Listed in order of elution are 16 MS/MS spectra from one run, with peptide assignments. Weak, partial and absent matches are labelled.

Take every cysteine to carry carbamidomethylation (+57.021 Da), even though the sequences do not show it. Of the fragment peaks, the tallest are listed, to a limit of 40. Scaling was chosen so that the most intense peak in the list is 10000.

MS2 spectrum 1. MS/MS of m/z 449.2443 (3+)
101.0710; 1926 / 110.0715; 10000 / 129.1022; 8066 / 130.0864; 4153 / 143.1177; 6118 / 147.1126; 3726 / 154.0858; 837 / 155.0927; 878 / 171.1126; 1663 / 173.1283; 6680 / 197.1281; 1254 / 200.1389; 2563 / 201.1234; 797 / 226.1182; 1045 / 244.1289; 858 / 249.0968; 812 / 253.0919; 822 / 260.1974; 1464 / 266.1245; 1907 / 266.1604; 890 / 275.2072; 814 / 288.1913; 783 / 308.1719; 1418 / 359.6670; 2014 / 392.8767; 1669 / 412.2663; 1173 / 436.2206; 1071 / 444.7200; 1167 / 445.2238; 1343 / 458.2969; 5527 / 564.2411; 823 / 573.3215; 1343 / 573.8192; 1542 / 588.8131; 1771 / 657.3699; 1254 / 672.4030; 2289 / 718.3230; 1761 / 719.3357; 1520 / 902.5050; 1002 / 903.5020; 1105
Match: AVHQISHDPTLK [99%]
Chemical formula: C59H96N18O18; Monoisotopic mass: 1344.7150 Da; Mass error: -2.9 ppm; Explained intensity: 65%; Species: Amycolatopsis mediterranei; Order taken from the database: A1-V2, Q4-H7, P9-T10
Fragment matches: 101.07 Q immonium; 110.07 H immonium; 129.10 y1-H2O; 130.09 y1-NH3; 143.12 a2; 147.11 y1; 171.11 b2; 173.13 int IS-CO; 201.12 int IS; 253.09 int HD; 260.20 y2; 266.12 int HQ; 308.17 b3; 444.72 b8^2+; 458.30 y4; 573.32 y5

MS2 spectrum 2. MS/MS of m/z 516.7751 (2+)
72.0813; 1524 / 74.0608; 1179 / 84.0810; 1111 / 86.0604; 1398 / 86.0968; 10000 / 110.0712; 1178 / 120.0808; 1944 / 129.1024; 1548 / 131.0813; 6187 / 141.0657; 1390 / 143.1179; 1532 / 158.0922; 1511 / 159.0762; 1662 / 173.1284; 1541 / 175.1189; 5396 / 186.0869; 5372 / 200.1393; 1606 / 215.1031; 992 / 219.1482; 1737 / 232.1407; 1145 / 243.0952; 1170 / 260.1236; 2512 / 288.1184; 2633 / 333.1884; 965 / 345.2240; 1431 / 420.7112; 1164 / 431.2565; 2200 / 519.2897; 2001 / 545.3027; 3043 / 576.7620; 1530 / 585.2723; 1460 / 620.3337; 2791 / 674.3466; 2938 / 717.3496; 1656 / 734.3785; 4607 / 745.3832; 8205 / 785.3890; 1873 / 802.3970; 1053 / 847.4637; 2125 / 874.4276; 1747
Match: ANINTSVSAR [99%]
Chemical formula: C41H73N15O16; Monoisotopic mass: 1031.5360 Da; Mass error: -0.3 ppm; Explained intensity: 40%; Species: Amycolatopsis mediterranei; Order taken from the database: A1-N2, S6-V7, S8-A9
Fragment matches: 72.08 V immonium; 74.06 T immonium; 86.10 L/I immonium; 158.09 a2; 175.12 y1; 186.09 b2; 333.19 y3; 519.29 y5; 620.33 y6; 717.35 y7-NH3; 734.38 y7; 847.46 y8

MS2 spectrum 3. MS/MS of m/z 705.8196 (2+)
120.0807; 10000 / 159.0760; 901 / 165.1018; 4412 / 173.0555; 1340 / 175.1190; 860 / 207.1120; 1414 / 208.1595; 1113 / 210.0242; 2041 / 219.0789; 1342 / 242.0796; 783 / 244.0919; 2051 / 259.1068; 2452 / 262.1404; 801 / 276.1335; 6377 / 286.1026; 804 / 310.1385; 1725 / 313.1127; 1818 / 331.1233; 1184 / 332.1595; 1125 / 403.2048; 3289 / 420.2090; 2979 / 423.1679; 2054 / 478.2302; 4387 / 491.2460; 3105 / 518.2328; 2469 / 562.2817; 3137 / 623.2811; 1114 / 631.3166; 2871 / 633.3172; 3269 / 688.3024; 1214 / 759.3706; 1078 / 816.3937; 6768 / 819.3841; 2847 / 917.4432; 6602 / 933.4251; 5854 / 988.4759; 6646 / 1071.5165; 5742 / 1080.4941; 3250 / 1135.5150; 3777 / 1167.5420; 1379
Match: FQM(ox)ATGQLDNNR [90%]
Chemical formula: C57H91N19O21S; Monoisotopic mass: 1409.6358 Da; Mass error: -7.9 ppm; Explained intensity: 55%; Species: Amycolatopsis mediterranei; Order taken from the database: F1-Q2
Fragment matches: 120.08 F immonium; 159.08 int TG; 175.12 y1; 219.08 int M(ox)A; 259.11 b2-NH3; 276.13 b2; 403.20 y3; 423.17 b3; 518.23 y4; 623.28 y11-H2O^2+; 631.32 y5; 759.37 y6; 816.39 y7; 917.44 y8; 988.48 y9; 1071.52 y10-CH4SO; 1135.52 y10

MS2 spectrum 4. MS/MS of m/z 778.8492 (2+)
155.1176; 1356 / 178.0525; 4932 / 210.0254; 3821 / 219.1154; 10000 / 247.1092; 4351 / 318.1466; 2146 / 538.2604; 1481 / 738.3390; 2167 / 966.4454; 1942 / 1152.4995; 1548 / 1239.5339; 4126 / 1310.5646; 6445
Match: M(ox)VASGEDLAEAYER [90%]
Chemical formula: C64H101N17O26S; Monoisotopic mass: 1555.6824 Da; Mass error: +0.9 ppm; Explained intensity: 77%; Species: Amycolatopsis mediterranei; Order taken from the database: M1-V2, G5-E6, D7-L8, A9-E10, A11-R14
Fragment matches: 219.12 a2; 247.11 b2; 318.15 b3; 538.26 y4; 738.34 y6; 966.45 y8; 1152.50 y10; 1239.53 y11; 1310.56 y12

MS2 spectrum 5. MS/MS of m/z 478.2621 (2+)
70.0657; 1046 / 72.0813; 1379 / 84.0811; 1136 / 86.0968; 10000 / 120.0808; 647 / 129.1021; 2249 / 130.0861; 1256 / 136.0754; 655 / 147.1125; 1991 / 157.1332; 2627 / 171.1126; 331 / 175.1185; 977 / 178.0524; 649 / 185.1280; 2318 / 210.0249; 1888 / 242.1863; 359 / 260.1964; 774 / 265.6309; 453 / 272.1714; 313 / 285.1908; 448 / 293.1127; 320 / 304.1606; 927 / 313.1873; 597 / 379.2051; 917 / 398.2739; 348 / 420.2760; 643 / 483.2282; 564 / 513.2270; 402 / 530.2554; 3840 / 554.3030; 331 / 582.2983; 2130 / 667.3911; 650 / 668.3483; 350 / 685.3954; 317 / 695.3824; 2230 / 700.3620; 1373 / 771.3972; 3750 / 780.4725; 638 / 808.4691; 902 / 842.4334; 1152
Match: LAAGLPEER [99%]
Chemical formula: C41H70N12O14; Monoisotopic mass: 954.5134 Da; Mass error: -4.0 ppm; Explained intensity: 56%; Species: Amycolatopsis mediterranei; Order taken from the database: P6-E7
Fragment matches: 70.07 P immonium; 86.10 L/I immonium; 157.13 a2; 171.11 int GL; 175.12 y1; 185.13 b2; 265.63 y4^2+; 285.19 a4; 304.16 y2; 313.19 b4; 513.23 y4-NH3; 530.26 y4; 700.36 y6; 771.40 y7; 842.43 y8

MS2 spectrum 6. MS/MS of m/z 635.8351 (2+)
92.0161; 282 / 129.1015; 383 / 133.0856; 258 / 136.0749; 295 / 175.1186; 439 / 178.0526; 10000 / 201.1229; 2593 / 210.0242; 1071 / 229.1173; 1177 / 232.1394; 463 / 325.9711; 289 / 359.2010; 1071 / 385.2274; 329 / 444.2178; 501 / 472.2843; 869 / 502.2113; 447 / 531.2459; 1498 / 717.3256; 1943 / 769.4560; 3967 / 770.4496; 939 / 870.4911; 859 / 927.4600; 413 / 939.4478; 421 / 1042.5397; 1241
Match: DLGDTPTVLPSR [99%]
Chemical formula: C54H91N15O20; Monoisotopic mass: 1269.6565 Da; Mass error: -0.7 ppm; Explained intensity: 41%; Species: Amycolatopsis mediterranei; Order taken from the database: D1-L2, G3-D4, P6-V8, P10-S11
Fragment matches: 175.12 y1; 201.12 a2; 229.12 b2; 359.20 y3; 385.23 y7^2+; 472.28 y4; 502.21 b5; 769.46 y7; 870.49 y8; 1042.54 y10

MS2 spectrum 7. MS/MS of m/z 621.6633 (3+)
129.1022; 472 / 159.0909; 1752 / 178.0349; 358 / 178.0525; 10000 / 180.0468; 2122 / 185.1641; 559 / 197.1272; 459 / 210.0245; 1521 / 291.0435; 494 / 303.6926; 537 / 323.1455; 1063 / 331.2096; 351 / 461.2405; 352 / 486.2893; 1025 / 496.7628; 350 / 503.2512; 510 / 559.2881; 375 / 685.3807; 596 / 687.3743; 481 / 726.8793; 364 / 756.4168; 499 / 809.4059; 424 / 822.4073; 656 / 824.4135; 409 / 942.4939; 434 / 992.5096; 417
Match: VHEALGGTGVWAAQPELK [90%]
Chemical formula: C84H131N23O25; Monoisotopic mass: 1861.9686 Da; Mass error: -0.3 ppm; Explained intensity: 22%; Species: Amycolatopsis mediterranei; Order taken from the database: V1-G9, A13-Q14, P15-K18
Fragment matches: 129.10 y1-H2O; 159.09 W immonium; 461.24 b10^2+; 486.29 y4; 685.38 y6; 756.42 y7; 822.41 b9; 942.49 y8

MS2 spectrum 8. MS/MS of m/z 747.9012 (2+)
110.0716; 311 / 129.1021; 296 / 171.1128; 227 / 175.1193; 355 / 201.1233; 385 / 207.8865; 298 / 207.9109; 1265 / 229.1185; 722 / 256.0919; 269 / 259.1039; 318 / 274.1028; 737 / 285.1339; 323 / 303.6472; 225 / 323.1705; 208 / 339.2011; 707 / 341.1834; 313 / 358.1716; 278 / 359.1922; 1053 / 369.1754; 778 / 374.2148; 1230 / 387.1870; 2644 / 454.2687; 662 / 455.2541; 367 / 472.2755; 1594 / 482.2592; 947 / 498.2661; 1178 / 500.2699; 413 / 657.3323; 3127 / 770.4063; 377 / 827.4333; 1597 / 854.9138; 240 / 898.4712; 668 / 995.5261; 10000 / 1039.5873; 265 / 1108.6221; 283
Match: LGTDLPAGLPADAAGR [99%]
Chemical formula: C64H107N19O22; Monoisotopic mass: 1493.7838 Da; Mass error: +2.7 ppm; Explained intensity: 85%; Species: Amycolatopsis mediterranei; Order taken from the database: L1-G2, T3-D4, P10-D12, A13-G15
Fragment matches: 171.11 b2; 175.12 y1; 201.12 int DL-CO; 229.12 int DL; 256.09 int GTD-H2O; 274.10 int GTD; 339.20 int LPAG; 359.19 a4; 369.18 b4-H2O; 374.21 y4; 387.19 b4; 472.28 a5; 482.26 b5-H2O; 498.27 y11^2+; 500.27 b5; 657.33 y7; 770.41 y8; 827.43 y9; 898.47 y10; 995.53 y11; 1108.62 y12

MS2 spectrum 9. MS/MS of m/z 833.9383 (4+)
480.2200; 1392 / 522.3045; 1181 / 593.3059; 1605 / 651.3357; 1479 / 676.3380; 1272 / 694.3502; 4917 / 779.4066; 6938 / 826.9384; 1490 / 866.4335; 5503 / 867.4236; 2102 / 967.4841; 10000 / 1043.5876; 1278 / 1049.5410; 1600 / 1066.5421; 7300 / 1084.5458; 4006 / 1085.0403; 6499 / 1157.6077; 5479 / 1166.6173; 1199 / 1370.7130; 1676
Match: AHAAELTPADPVRPLLSNADGAVVTSGAEYLAR [90%]
Chemical formula: C145H234N42O48; Monoisotopic mass: 3331.7161 Da; Mass error: +2.4 ppm; Explained intensity: 83%; Species: Amycolatopsis mediterranei; Order taken from the database: A1-E5, P8-A22, G27-A28, Y30-R33
Fragment matches: 480.22 b5; 522.30 y4; 593.31 b6; 651.34 y5; 676.34 b7-H2O; 694.35 b7; 779.41 y7; 866.43 y8; 967.48 y9; 1049.54 y10-NH3; 1066.54 y10; 1084.55 b22^2+; 1085.04 b22^2+ M+1; 1370.71 y27^2+

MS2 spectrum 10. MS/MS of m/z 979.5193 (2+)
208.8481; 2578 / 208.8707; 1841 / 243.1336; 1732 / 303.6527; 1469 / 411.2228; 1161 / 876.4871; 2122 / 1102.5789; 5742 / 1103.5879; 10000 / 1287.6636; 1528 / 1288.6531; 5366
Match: ELLESVGQPEPGLYSLAR [60%]
Fragment matches: 243.13 b2; 876.49 y8; 1102.58 y10; 1287.66 y12

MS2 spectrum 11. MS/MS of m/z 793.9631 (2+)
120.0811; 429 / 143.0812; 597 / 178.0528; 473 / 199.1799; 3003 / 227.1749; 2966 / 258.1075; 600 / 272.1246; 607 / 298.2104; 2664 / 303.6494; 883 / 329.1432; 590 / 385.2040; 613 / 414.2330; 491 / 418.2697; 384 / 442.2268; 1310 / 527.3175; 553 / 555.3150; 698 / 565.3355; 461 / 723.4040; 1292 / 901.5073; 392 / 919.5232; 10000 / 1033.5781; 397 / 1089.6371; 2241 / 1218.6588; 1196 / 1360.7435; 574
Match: LLAAEGLPVGTFSALK [99%]
Chemical formula: C74H123N17O21; Monoisotopic mass: 1585.9079 Da; Mass error: +2.3 ppm; Explained intensity: 88%; Species: Amycolatopsis mediterranei; Order taken from the database: P8-V9, G10-T11, S13-K16
Fragment matches: 120.08 F immonium; 143.08 int AA; 199.18 a2; 227.17 b2; 258.11 int AEG; 272.12 int AAE; 298.21 b3; 329.14 int AAEG; 418.27 y4; 527.32 a6; 555.32 b6; 565.34 y5; 723.40 y7; 901.51 y9-H2O; 919.52 y9; 1089.64 y11; 1218.66 y12; 1360.74 y14

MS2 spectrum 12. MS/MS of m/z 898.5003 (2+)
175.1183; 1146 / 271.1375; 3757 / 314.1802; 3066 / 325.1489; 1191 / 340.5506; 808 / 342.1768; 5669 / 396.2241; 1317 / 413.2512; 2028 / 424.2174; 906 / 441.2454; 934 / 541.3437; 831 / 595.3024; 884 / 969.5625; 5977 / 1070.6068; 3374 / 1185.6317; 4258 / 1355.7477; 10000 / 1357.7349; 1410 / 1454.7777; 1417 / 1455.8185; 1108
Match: VGNAVGLDTPASAIELLR [90%]
Chemical formula: C78H134N22O26; Monoisotopic mass: 1794.9840 Da; Mass error: +1.2 ppm; Explained intensity: 84%; Species: Amycolatopsis mediterranei; Order taken from the database: V1-N3, G6-L7, P10-L17
Fragment matches: 175.12 y1; 271.14 b3; 314.18 a4; 325.15 b4-NH3; 342.18 b4; 413.25 a5; 424.22 b5-NH3; 441.25 b5; 969.56 y9; 1070.61 y10; 1185.63 y11; 1355.75 y13

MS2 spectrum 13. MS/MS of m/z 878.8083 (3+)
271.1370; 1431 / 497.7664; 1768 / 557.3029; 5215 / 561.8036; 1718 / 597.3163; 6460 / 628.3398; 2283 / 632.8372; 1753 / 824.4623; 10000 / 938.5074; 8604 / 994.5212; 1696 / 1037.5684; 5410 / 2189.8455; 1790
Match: QPVSAAVAQAAQAAGYLVNPVAPDAVR [60%]
Fragment matches: 271.14 int AQA; 557.30 y5; 628.34 y6; 824.46 y8; 938.51 y9; 994.52 b11; 1037.57 y10

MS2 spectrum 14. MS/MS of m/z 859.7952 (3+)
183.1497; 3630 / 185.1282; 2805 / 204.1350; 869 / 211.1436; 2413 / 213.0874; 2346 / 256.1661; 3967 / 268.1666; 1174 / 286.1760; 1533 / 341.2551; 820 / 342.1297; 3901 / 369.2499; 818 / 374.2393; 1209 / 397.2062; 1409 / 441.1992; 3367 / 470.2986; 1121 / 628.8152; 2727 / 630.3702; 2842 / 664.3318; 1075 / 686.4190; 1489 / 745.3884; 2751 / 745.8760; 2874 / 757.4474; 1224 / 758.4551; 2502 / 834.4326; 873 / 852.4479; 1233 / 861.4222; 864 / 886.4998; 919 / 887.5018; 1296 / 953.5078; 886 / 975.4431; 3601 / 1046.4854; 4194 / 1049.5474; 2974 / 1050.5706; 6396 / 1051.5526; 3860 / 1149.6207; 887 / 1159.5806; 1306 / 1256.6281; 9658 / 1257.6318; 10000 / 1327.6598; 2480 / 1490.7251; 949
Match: AIAITPGLESPTVAPLADDDWVAVR [90%]
Chemical formula: C116H185N29O37; Monoisotopic mass: 2576.3486 Da; Mass error: +5.9 ppm; Explained intensity: 66%; Species: Amycolatopsis mediterranei; Order taken from the database: A1-I2, P6-P11, T12-V13, W21-R25
Fragment matches: 183.15 int PL-CO; 185.13 b2; 211.14 int PL; 256.17 b3; 268.17 int PGL; 286.18 int AIT; 341.26 a4; 369.25 b4; 397.21 int PGLE; 470.30 b5; 628.82 y11^2+; 630.37 y5; 664.33 y12^2+; 745.39 y6; 975.44 y8; 1046.49 y9; 1050.57 b11; 1159.58 y10; 1256.63 y11; 1257.63 y11 M+1; 1327.66 y12
Likely co-fragmented peptide: LDPDEVYEAALQGLGK, 2+, precursor 859.44. Ions: 204.14 y2; 374.24 y4; 441.20 b4; 686.42 y7; 886.50 y9

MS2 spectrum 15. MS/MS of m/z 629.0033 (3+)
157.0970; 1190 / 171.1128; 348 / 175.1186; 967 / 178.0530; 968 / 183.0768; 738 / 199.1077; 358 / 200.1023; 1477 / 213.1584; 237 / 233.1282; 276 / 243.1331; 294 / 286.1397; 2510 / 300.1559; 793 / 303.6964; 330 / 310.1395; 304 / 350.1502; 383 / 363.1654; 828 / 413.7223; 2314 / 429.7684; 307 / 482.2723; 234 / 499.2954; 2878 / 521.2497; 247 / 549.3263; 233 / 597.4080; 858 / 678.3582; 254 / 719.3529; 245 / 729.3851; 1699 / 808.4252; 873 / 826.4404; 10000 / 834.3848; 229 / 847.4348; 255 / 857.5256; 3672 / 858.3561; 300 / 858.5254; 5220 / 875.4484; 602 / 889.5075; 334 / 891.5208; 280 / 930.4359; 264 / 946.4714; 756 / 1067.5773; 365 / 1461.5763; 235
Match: AQYWLGVGALPTEPVQR [99%]
Chemical formula: C87H133N23O24; Monoisotopic mass: 1883.9894 Da; Mass error: -0.7 ppm; Explained intensity: 59%; Species: Amycolatopsis mediterranei; Order taken from the database: A1-Q2, W4-G6, T12-E13, P14-Q16
Fragment matches: 157.10 int GV; 171.11 int LG; 175.12 y1; 183.08 b2-NH3; 199.11 int PT; 200.10 b2; 350.15 int YW; 363.17 b3; 413.72 y7^2+; 482.27 y4-NH3; 499.30 y4; 719.35 b6; 729.39 y6; 808.43 y7-H2O; 826.44 y7; 875.45 b8; 946.47 b9; 1067.58 y10

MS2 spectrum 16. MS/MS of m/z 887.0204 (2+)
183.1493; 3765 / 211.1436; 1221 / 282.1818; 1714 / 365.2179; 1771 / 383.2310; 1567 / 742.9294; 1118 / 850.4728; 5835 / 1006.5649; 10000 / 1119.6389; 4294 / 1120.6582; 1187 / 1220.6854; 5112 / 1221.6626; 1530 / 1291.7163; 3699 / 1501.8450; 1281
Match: SLAPIATIGVGVFTSALR [90%]
Chemical formula: C81H137N21O23; Monoisotopic mass: 1772.0196 Da; Mass error: +3.7 ppm; Explained intensity: 74%; Species: Amycolatopsis mediterranei; Order taken from the database: S1-A3, P4-I5, G9-V10, G11-R18
Fragment matches: 211.14 int PI; 742.93 y15-NH3^2+; 850.47 y8; 1006.56 y10; 1119.64 y11; 1220.69 y12; 1291.72 y13; 1501.85 y15

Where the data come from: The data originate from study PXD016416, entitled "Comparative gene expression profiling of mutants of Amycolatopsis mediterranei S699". The analysed material came from Amycolatopsis mediterranei S699. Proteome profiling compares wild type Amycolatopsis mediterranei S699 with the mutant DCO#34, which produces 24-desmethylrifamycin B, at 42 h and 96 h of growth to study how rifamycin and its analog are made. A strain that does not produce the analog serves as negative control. Sample conditions: material: cells. Proteolytic enzyme: trypsin. For these measurements the instrument was Q Exactive.